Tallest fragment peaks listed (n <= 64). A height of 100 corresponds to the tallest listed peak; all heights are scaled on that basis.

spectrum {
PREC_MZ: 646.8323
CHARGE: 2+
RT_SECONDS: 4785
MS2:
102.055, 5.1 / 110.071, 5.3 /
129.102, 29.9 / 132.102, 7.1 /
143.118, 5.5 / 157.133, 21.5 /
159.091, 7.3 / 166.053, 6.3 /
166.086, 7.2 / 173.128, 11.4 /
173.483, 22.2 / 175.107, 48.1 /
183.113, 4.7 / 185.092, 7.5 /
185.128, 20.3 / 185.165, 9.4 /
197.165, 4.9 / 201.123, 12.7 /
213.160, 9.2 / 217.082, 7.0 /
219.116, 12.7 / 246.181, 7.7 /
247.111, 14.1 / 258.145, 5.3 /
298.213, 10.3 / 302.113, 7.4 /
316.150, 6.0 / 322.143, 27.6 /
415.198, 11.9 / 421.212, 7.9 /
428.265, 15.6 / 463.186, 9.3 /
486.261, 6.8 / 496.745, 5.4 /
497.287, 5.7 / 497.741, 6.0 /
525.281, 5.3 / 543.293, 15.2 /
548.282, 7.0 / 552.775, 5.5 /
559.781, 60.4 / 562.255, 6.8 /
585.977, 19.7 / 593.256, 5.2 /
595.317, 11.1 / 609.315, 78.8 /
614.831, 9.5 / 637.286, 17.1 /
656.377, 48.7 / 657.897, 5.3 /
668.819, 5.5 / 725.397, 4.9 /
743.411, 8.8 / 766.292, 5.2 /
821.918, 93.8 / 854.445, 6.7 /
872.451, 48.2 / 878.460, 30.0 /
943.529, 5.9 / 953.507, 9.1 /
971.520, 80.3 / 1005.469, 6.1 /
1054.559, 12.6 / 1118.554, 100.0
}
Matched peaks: 175.107 [y2 +VG], 322.143 [y3 +M[Oxidation]], 421.212 [y4 +V], 637.286 [y6 +SE], 428.265 [b3 +KLW], 543.293 [b4 +D], 656.377 [b5 +I], 743.411 [b6 +S], 872.451 [b7 +E], 971.520 [b8 +V], 486.261 [b8^2], 1118.554 [b9 +M[Oxidation]], 559.781 [b9^2], 609.315 [b10^2 +V], 258.145 [y3-64], 525.281 [b4-18], 725.397 [b6-18], 854.445 [b7-18], 953.507 [b8-18], 1054.559 [b9-64], 943.529 [a8], 614.831 [parent-64^2], 173.128 [int IS-28], 183.113 [int IS-18], 201.123 [int IS], 217.082 [int SE], 219.116 [int VM[Oxidation]-28], 247.111 [int VM[Oxidation]], 302.113 [int WD], 316.150 [int DIS], 415.198 [int LWD], 463.186 [int SEVM[Oxidation]], 102.055 [Imm-E], 159.091 [Imm-W]
Peptide: KLWDISEVM[Oxidation]VG - high
Modified residues: oxidation on M9; Elemental formula: C58H93N13O18S; Precursor error: +1.4 ppm; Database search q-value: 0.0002; Source protein: Retinol dehydrogenase 14 (RDH14, Q9HBH5); Residues: 323-333; Species: Homo sapiens; Order taken from the database: K1-W3

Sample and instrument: The sample originates from Homo sapiens. Take into account that no protease digestion was applied to these peptides. MS2 spectra: HCD, acquired on Orbitrap Fusion.